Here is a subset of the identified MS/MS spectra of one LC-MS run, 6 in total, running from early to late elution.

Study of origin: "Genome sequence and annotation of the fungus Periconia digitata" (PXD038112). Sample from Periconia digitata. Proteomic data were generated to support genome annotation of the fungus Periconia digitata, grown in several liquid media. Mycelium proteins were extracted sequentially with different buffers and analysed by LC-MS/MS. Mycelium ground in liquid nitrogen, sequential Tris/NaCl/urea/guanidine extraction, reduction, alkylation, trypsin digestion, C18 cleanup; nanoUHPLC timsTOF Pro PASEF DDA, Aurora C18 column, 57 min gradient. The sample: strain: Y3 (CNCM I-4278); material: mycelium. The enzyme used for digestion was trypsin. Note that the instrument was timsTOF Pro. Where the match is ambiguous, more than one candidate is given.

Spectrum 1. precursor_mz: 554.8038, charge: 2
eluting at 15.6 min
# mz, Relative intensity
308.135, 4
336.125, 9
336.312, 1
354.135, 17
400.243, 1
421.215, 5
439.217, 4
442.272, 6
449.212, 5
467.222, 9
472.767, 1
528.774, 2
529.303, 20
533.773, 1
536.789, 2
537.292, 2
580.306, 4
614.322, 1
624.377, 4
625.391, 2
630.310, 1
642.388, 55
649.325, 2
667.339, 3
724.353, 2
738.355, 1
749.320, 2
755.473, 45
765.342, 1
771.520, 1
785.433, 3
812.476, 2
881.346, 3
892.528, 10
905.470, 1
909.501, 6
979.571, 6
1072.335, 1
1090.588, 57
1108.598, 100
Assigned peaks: 442.27 (y4+); 529.30 (y5+); 642.39 (y6+); 755.47 (y7+); 892.53 (y8+); 979.57 (y9+); 354.14 (b3+); 467.22 (b4+); 580.31 (b5+); 667.34 (b6+); 724.35 (b7+); 624.38 (y6-H2O+); 336.13 (b3-H2O+); 449.21 (b4-H2O+); 649.33 (b6-H2O+); 1108.60 (p+)
Assignment: ESHILSGPLR
Match probability: 99%
Could also be: n/a
Calculated monoisotopic mass: 1107.6037 Da; Explained intensity: 73%; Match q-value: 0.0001; Precursor neutral mass: 1107.593 Da; Order taken from the database: P8-R10

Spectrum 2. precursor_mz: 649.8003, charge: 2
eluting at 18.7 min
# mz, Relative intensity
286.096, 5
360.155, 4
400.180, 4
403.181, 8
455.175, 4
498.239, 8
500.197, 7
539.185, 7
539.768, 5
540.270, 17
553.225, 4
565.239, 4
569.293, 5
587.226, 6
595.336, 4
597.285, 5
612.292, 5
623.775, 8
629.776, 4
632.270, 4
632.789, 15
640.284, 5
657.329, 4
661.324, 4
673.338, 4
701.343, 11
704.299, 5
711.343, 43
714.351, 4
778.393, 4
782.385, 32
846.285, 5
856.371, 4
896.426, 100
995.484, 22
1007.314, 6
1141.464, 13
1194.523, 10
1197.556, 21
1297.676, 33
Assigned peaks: 711.34 (y6+); 782.39 (y7+); 896.43 (y8+); 995.48 (y9+); 403.18 (b4+); 701.34 (b7+); 539.77 (y10-H2O++); 500.20 (b5-NH3+)
Assignment: DSTVNAIC[Carbamidomethyl]YGAK
Match probability: 90%
Could also be: n/a
Calculated monoisotopic mass: 1297.5973 Da; Explained intensity: 49%; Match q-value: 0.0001; Precursor neutral mass: 1297.586 Da; Order taken from the database: D1-T3, C8-K12

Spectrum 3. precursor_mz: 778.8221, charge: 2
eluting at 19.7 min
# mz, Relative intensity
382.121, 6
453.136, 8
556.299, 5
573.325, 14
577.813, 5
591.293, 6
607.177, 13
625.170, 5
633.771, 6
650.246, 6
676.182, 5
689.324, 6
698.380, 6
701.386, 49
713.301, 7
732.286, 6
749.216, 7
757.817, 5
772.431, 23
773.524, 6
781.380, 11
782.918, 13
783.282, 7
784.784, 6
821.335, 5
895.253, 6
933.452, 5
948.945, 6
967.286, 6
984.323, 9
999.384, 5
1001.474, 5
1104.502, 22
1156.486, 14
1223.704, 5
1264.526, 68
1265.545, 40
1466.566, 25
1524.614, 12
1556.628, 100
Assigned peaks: 573.33 (y5+); 701.39 (y7+); 772.43 (y8+); 1104.50 (y11+); 1264.53 (y12+); 453.14 (b3+); 984.32 (b9+); 556.30 (y5-NH3+); 607.18 (b5-H2O+); 895.25 (b8-H2O+); 1556.63 (p+)
Assignment: EYC[Carbamidomethyl]GDC[Carbamidomethyl]AGALEGVR
Match probability: 90%
Could also be: n/a
Calculated monoisotopic mass: 1555.6395 Da; Explained intensity: 56%; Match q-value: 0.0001; Precursor neutral mass: 1555.630 Da; Order taken from the database: E1-Y2, G4-C6, G8-A9, L10-R14

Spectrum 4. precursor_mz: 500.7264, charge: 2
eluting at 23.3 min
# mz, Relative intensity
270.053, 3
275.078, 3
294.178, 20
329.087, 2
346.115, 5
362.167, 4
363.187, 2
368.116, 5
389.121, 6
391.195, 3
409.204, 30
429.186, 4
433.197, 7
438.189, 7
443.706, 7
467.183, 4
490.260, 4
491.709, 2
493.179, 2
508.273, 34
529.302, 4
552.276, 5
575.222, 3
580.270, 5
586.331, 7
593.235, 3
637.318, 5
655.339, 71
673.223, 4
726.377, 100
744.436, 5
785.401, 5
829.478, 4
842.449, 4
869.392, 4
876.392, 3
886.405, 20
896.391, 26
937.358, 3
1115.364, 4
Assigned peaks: 294.18 (y2+); 409.20 (y3+); 508.27 (y4+); 655.34 (y5+); 726.38 (y6+); 886.41 (y7+); 443.71 (y7++); 275.08 (b2+); 346.12 (b3+); 493.18 (b4+); 391.20 (y3-H2O+); 490.26 (y4-H2O+); 329.09 (b3-NH3+); 575.22 (b5-NH3+); 362.17 (internal FVD)
Assignment: NC[Carbamidomethyl]AFVDFK
Match probability: 99%
Could also be: n/a
Calculated monoisotopic mass: 999.4484 Da; Explained intensity: 70%; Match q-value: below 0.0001; Precursor neutral mass: 999.438 Da; Order taken from the database: F7-K8

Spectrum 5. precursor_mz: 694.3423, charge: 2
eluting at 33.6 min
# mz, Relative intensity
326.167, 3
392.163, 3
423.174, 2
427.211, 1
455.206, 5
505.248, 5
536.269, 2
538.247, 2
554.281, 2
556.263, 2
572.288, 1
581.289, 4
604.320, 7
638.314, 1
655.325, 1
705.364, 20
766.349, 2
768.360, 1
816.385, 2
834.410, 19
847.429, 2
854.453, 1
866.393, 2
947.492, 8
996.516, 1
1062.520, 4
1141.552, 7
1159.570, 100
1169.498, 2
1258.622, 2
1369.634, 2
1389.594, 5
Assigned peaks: 392.16 (y3+); 505.25 (y4+); 604.32 (y5+); 705.36 (y6+); 834.41 (y7+); 947.49 (y8+); 1062.52 (y9+); 1159.57 (y10+); 1258.62 (y11+); 326.17 (b3+); 554.28 (b5+); 996.52 (b9+); 1141.55 (y10-H2O+); 536.27 (b5-H2O+); 766.35 (b7-H2O+); 655.33 (internal PDLETV)
Assignment: EVPDLETVIC[Carbamidomethyl]GR
Match probability: 99%
Could also be: n/a
Calculated monoisotopic mass: 1386.6813 Da; Explained intensity: 84%; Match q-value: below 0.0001; Precursor neutral mass: 1386.670 Da; Order taken from the database: C10-R12

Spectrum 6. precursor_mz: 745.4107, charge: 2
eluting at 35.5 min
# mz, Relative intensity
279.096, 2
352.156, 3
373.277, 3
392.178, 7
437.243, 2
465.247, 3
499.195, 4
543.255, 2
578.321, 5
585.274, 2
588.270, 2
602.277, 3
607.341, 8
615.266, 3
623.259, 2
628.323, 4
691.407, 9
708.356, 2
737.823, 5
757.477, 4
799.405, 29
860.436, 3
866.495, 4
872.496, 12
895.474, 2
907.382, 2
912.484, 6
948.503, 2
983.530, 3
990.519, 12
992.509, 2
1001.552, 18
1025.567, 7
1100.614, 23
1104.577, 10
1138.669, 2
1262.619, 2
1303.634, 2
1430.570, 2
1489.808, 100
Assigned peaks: 799.41 (y7+); 912.48 (y8+); 1025.57 (y9+); 1138.67 (y10+); 352.16 (b3+); 465.25 (b4+); 578.32 (b5+); 691.41 (b6+); 895.47 (y8-NH3+); 437.24 (a4+); 1489.81 (p+)
Assignment: HDVLLLPFPDAPR
Match probability: 90%
Could also be: n/a
Calculated monoisotopic mass: 1488.8089 Da; Explained intensity: 53%; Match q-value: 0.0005; Precursor neutral mass: 1488.807 Da; Order taken from the database: H1-V3, P7-R13
Probably mixed in: DYIVEDGDIVLIK/2 at m/z 746.39, with 279.10 (b2+); 373.28 (y3+); 392.18 (b3+); 757.48 (y7+); 872.50 (y8+); 1100.61 (y10+)